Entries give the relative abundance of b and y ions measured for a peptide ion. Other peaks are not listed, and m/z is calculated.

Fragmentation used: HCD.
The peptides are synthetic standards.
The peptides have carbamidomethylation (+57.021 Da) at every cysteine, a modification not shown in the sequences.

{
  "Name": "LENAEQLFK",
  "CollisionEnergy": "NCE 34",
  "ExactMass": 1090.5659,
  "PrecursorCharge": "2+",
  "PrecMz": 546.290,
  "ions": [[147.11, 50, "y_1"], [243.13, 59, "b_2"], [294.18, 35, "y_2"], [357.18, 8, "b_3"], [407.27, 21, "y_3"], [535.32, 19, "y_4"], [664.37, 25, "y_5"], [685.32, 4, "b_6"], [735.40, 29, "y_6"], [849.45, 100, "y_7"], [978.49, 42, "y_8"]]
}

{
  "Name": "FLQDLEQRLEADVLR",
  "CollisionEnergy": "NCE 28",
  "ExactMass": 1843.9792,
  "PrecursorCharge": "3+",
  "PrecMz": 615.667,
  "ions": [[175.12, 2, "y_1"], [261.16, 12, "b_2"], [387.27, 4, "y_3"], [389.22, 3, "b_3"], [486.29, 2, "y_8²⁺"], [502.30, 1, "y_4"], [504.25, 2, "b_4"], [515.77, 1, "b_8²⁺"], [550.31, 8, "y_9²⁺"], [573.34, 4, "y_5"], [614.84, 10, "y_10²⁺"], [671.38, 13, "y_11²⁺"], [702.38, 2, "y_6"], [728.89, 44, "y_12²⁺"], [792.92, 100, "y_13²⁺"], [849.46, 11, "y_14²⁺"]]
}

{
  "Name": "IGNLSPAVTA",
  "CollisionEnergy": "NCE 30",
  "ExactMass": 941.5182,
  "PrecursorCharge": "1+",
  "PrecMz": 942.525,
  "ions": [[191.10, 5, "y_2"], [285.16, 27, "b_3"], [290.17, 7, "y_3"], [398.24, 7, "b_4"], [458.26, 100, "y_5"], [485.27, 19, "b_5"], [545.29, 9, "y_6"], [653.36, 16, "b_7"], [752.43, 19, "b_8"], [853.48, 4, "b_9"]]
}

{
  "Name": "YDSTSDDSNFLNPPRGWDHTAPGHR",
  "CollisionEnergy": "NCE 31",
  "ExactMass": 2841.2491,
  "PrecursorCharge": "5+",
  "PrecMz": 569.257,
  "ions": [[175.12, 25, "y_1"], [233.63, 8, "y_4²⁺"], [279.10, 29, "b_2"], [366.13, 9, "b_3"], [369.20, 3, "y_3"], [388.20, 8, "y_7²⁺"], [466.25, 60, "y_4"], [467.18, 4, "b_4"], [495.25, 30, "y_13³⁺"], [533.26, 28, "y_14³⁺"], [537.29, 36, "y_5"], [570.96, 16, "y_15³⁺"], [619.98, 19, "y_16³⁺"], [638.34, 27, "y_6"], [645.32, 14, "y_11²⁺"], [657.99, 4, "y_17³⁺"], [669.24, 8, "b_6"], [687.01, 5, "y_18³⁺"], [693.84, 10, "y_12²⁺"], [742.37, 100, "y_13²⁺"], [775.40, 16, "y_7"], [784.26, 6, "b_7"], [799.39, 61, "y_14²⁺"], [855.93, 24, "y_15²⁺"], [929.47, 7, "y_16²⁺"], [985.34, 4, "b_9"], [1133.52, 4, "y_10"]]
}

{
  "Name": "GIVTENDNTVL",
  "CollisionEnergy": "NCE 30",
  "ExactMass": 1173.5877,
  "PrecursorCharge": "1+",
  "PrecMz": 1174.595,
  "ions": [[171.11, 53, "b_2"], [270.18, 100, "b_3"], [371.23, 44, "b_4"], [500.27, 39, "b_5"], [729.34, 51, "b_7"], [944.43, 43, "b_9"], [1043.50, 35, "b_10"]]
}

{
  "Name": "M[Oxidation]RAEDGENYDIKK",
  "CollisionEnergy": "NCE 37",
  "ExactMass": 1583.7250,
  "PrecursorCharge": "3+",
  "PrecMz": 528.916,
  "ions": [[147.11, 32, "y_1"], [188.09, 1, "b_3²⁺"], [194.65, 3, "y_3²⁺"], [252.16, 2, "y_4²⁺"], [252.62, 4, "b_4²⁺"], [275.21, 56, "y_2"], [304.14, 10, "b_2"], [310.13, 10, "b_5²⁺"], [333.69, 12, "y_5²⁺"], [338.64, 7, "b_6²⁺"], [375.18, 13, "b_3"], [388.29, 38, "y_3"], [390.72, 9, "y_6²⁺"], [403.16, 4, "b_7²⁺"], [460.18, 1, "b_8²⁺"], [483.75, 2, "y_8²⁺"], [503.32, 53, "y_4"], [504.22, 38, "b_4"], [541.71, 2, "b_9²⁺"], [619.25, 56, "b_5"], [666.38, 51, "y_5"], [676.27, 100, "b_6"], [780.43, 43, "y_6"], [805.31, 51, "b_7"], [909.47, 5, "y_7"], [919.36, 24, "b_8"], [966.49, 3, "y_8"], [1081.52, 1, "y_9"], [1197.45, 7, "b_10"]]
}

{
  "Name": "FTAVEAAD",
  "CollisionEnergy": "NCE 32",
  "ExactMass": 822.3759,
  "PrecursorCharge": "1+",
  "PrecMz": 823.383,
  "ions": [[205.08, 30, "y_2"], [249.12, 34, "b_2"], [276.12, 12, "y_3"], [320.16, 100, "b_3"], [405.16, 50, "y_4"], [419.23, 86, "b_4"], [504.23, 24, "y_5"], [548.27, 68, "b_5"], [619.31, 86, "b_6"], [690.35, 44, "b_7"]]
}

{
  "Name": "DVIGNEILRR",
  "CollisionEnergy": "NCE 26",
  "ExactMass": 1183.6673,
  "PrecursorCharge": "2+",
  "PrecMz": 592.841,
  "ions": [[175.12, 16, "y_1"], [215.10, 13, "b_2"], [328.19, 5, "b_3"], [400.74, 2, "y_6²⁺"], [429.25, 5, "y_7²⁺"], [444.30, 2, "y_3"], [485.79, 12, "y_8²⁺"], [535.33, 100, "y_9²⁺"], [557.39, 3, "y_4"], [628.29, 4, "b_6"], [686.43, 2, "y_5"], [857.50, 6, "y_7"], [970.58, 2, "y_8"], [1010.56, 17, "b_9"]]
}

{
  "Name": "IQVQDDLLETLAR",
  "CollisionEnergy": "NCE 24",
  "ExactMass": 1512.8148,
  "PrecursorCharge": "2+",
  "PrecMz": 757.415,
  "ions": [[175.12, 4, "y_1"], [242.15, 88, "b_2"], [246.16, 6, "y_2"], [341.22, 22, "b_3"], [359.24, 4, "y_3"], [460.29, 11, "y_4"], [469.28, 5, "b_4"], [584.30, 4, "b_5"], [587.31, 3, "y_10²⁺"], [589.33, 16, "y_5"], [636.84, 14, "y_11²⁺"], [699.33, 3, "b_6"], [700.87, 13, "y_12²⁺"], [702.41, 16, "y_6"], [812.41, 4, "b_7"], [815.50, 8, "y_7"], [925.50, 3, "b_8"], [930.53, 12, "y_8"], [1045.55, 35, "y_9"], [1054.54, 2, "b_9"], [1155.59, 3, "b_10"], [1173.61, 53, "y_10"], [1272.68, 100, "y_11"], [1400.74, 1, "y_12"]]
}

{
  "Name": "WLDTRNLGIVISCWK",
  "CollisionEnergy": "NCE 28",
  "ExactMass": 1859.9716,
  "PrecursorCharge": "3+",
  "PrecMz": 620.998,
  "ions": [[147.11, 3, "y_1"], [300.17, 10, "b_2"], [333.19, 7, "y_2"], [347.17, 4, "y_5²⁺"], [393.70, 2, "b_6²⁺"], [396.71, 4, "y_6²⁺"], [453.25, 1, "y_7²⁺"], [478.75, 8, "b_8²⁺"], [493.22, 5, "y_3"], [535.29, 8, "b_9²⁺"], [580.25, 37, "y_4"], [584.83, 2, "b_10²⁺"], [672.35, 1, "b_5"], [673.37, 2, "y_11²⁺"], [693.34, 49, "y_5"], [723.90, 28, "y_12²⁺"], [781.41, 100, "y_13²⁺"], [786.39, 3, "b_6"], [792.41, 46, "y_6"], [837.95, 49, "y_14²⁺"], [899.47, 2, "b_7"], [905.49, 7, "y_7"], [956.49, 24, "b_8"], [962.51, 10, "y_8"], [1069.58, 20, "b_9"], [1168.65, 5, "b_10"]]
}